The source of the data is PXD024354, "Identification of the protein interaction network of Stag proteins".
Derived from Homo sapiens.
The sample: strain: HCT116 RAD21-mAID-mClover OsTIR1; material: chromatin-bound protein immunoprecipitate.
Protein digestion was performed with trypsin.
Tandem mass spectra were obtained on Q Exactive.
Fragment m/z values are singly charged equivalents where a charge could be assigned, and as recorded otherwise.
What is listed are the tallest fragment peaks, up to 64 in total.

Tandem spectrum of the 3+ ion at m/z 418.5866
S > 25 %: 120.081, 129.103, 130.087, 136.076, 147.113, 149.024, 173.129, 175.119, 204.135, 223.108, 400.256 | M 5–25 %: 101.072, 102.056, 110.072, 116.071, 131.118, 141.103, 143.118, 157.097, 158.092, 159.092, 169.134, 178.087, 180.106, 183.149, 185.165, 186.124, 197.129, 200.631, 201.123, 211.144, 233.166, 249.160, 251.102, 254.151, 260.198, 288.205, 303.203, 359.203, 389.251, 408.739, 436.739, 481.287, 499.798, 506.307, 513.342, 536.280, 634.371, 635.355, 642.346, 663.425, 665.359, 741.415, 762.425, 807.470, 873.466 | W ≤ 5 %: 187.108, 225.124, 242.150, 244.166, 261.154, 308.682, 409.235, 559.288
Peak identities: 102.06 imm E | 129.10 a2 | 130.09 y1-NH3 | 147.11 y1 | 157.10 b2 | 186.12 y2-H2O | 187.11 y2-NH3 | 200.63 y4++ | 204.14 y2 | 254.15 PVG internal | 303.20 y3 | 400.26 y4 | 499.80 y9++ | 513.34 y5 | 642.35 b6 | 741.42 b7
Candidate: VGVKEEVLPVGK
Confidence in the match: confident
Elemental formula: C57H100N14O17
Monoisotopic mass: 1252.7391 Da
Matched intensity: 34%
Bond coverage: 8 of 11
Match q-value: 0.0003